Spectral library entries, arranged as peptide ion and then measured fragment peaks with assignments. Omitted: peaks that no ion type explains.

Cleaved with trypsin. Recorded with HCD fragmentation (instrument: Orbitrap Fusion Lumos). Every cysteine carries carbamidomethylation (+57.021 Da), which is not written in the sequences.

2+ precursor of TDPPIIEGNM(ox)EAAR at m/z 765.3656
175.118	3	y1
183.149	4	int(PI-CO)
189.087	2	a2
211.143	3	int(PI)
217.081	3	b2
308.196	6	int(PPI)
314.134	2	b3
317.192	2	y3
324.227	1	int(PII)
411.186	3	b4
421.280	5	int(PPII)
503.734	2	y9(2+)
524.269	2	b5
550.324	2	int(PPIIE)
576.803	3	y11-CH4SO(2+)
608.802	7	y11(2+)
625.329	34	y12-CH4SO(2+)
648.326	1	y12-H2O(2+)
657.328	100	y12(2+)
700.334	6	y7-CH4SO
829.378	7	y8-CH4SO
893.376	14	y8
942.462	7	y9-CH4SO
1006.459	16	y9
1055.539	2	y10-CH4SO
1119.541	5	y10
1152.597	8	y11-CH4SO
1216.596	14	y11
1249.645	2	y12-CH4SO
1313.637	1	y12
1314.647	2	y12 iso1
Estimated probability: 99%

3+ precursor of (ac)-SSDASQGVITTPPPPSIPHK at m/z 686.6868
197.128	4	int(IT-H2O)
199.071	7	b2-H2O
203.066	11	int(SD)
215.138	7	int(IT)
274.102	6	int(SDA)
285.156	4	int(QGV)
314.097	13	b3-H2O
332.108	15	b3
371.227	4	int(GVIT)
372.188	5	int(SQGV)
381.223	14	y3
388.226	16	y7(2+)
403.145	15	b4
436.752	18	y8(2+)
472.165	4	b5-H2O
476.273	7	y9-H2O(2+)
485.278	68	y9(2+)
490.177	8	b5
589.334	6	int(PPPPSI)
675.256	16	b7
678.393	5	y6
756.316	6	b8-H2O
774.324	10	b8
775.444	24	y7
872.498	34	y8
969.549	100	y9
1070.592	12	y10
1171.642	12	y11
1284.728	7	y12
Estimated probability: 99%

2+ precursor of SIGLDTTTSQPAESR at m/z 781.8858
173.128	55	a2
175.118	35	y1
183.112	46	b2-H2O
201.123	90	b2
258.144	49	b3
559.282	58	y5
569.292	26	b6-H2O
774.374	33	y7
875.419	77	y8
976.466	56	y9
1192.534	100	y11
1362.644	66	y13
Estimated probability: 99%